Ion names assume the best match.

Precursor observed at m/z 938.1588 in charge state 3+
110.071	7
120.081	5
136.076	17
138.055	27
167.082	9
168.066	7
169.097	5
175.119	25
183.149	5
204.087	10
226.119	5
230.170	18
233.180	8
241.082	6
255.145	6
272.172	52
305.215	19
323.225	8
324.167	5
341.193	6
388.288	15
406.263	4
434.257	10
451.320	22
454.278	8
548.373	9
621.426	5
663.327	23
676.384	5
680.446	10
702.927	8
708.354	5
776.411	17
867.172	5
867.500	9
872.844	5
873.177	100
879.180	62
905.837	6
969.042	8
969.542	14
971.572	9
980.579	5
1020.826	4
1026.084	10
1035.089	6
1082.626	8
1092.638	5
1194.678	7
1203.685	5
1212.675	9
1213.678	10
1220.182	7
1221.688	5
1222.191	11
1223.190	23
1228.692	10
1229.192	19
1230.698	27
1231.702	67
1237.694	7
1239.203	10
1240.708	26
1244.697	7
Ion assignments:
272.17,y2
175.12,y1
305.22,whole tag
969.54,b12-H3PO4 2+ 13C
680.45,y6-H3PO4
1213.68,y11-H3PO4 13C
434.26,b1
1212.68,y11-H3PO4
969.04,b12-H3PO4 2+
454.28,y4-H3PO4
702.93,b7-H3PO4 2+
341.19,y3-H3PO4
255.15,y2-NH3
120.08,imm F
676.38,b3
324.17,y5-H2O 2+
406.26,a1
Shortlist:
#1 (tmtpro)-ELEK(tmtpro)RAS(ph)GQAFELILS(ph)PR (0.90)
Modified residues: a TMTpro tag on the N-terminus, a TMTpro tag on K4, phosphorylation on S7 and phosphorylation on S16
Chemical formula: C106[13C]14H202N28[15N]4O40P2
Precursor mass error: -1.3 ppm
Share of listed intensity explained: 23%
Bonds covered: 4 of 17
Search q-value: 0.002
Source protein: Stathmin (STMN1, P16949)
Location: 10-27
Species: Homo sapiens
Neutral mass: 2811.455 Da

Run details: Sample source (organism): Homo sapiens. Recorded for this sample: material: cortical organoids. The proteins underwent trypsin digestion. Precursors were fragmented using HCD; instrument: Orbitrap Fusion Lumos.